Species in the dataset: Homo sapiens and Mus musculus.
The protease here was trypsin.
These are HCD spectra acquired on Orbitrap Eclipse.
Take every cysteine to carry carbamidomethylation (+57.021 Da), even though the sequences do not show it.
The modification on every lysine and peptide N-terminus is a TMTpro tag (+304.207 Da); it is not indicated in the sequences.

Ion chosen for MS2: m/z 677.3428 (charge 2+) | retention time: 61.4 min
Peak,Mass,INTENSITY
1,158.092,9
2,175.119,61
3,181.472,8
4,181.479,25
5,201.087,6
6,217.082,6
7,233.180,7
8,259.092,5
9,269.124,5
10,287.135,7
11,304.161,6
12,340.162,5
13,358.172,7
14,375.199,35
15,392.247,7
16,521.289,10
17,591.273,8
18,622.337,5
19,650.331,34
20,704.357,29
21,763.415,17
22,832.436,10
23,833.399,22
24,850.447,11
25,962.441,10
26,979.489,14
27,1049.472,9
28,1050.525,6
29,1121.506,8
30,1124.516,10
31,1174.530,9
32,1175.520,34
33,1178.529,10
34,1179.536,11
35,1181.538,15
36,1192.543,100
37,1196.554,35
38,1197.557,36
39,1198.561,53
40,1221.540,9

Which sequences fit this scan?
{"SEELSEAER": "almost certain"}

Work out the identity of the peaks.
m/z 158.09: y1-NH3
m/z 175.12: y1
m/z 201.09: internal EA
m/z 217.08: internal SE
m/z 259.09: internal EE
m/z 287.14: y2-NH3
m/z 304.16: y2
m/z 358.17: y3-NH3
m/z 375.20: y3
m/z 392.25: b1
m/z 521.29: b2
m/z 591.27: y5
m/z 622.34: a3
m/z 650.33: b3
m/z 704.36: y6
m/z 763.42: b4
m/z 832.44: b5-H2O
m/z 833.40: y7
m/z 850.45: b5
m/z 962.44: y8
m/z 979.49: b6
m/z 1050.53: b7

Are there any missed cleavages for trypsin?
None.

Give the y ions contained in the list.
y1, y2, y3, y5, y6, y7 and y8.